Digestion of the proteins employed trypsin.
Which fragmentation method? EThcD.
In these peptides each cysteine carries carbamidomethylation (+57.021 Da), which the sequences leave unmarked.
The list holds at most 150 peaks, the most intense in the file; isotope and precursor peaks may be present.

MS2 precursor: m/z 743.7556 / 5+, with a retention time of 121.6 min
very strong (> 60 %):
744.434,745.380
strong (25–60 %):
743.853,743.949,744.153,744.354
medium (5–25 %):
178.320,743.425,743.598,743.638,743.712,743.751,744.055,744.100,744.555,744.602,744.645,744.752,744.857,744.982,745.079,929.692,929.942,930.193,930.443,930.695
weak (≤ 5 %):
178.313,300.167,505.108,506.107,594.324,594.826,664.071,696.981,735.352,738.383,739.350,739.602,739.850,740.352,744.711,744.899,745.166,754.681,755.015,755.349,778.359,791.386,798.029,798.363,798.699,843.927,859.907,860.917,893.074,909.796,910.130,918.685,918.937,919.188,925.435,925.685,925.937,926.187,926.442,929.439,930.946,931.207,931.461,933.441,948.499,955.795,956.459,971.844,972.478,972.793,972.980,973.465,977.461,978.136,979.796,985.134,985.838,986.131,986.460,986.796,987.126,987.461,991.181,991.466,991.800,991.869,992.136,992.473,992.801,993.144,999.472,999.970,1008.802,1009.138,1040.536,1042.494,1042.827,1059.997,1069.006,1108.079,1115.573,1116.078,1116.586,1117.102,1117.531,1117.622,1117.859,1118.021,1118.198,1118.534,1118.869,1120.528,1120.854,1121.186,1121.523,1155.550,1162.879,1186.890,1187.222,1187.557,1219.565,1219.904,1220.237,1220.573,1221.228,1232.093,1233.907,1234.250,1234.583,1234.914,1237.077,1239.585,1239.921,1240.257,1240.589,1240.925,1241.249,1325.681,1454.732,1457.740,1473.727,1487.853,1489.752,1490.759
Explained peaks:
ion	m/z
z15^2+	859.907
z16^2+	933.441
z20^3+	754.681
z30^3+	1155.550
b14^2+	791.386
c9	1040.536
c11	1325.681
c12	1454.732
c17^2+	999.472
c19^2+	1117.531
c30^3+	1162.879
parent^5+	743.751
parent^4+	929.439
parent^5+ isotope	743.949
parent^5+ 2nd isotope	744.153
parent^5+ 3rd isotope	744.354
z20^3+ isotope	755.015
z20^3+ 2nd isotope	755.349
c17^2+ isotope	999.970
Peptide: YANDLVSFIREESGDHFHVEVAAYPEMHPQAR, low
Neutral mass: 3713.742 Da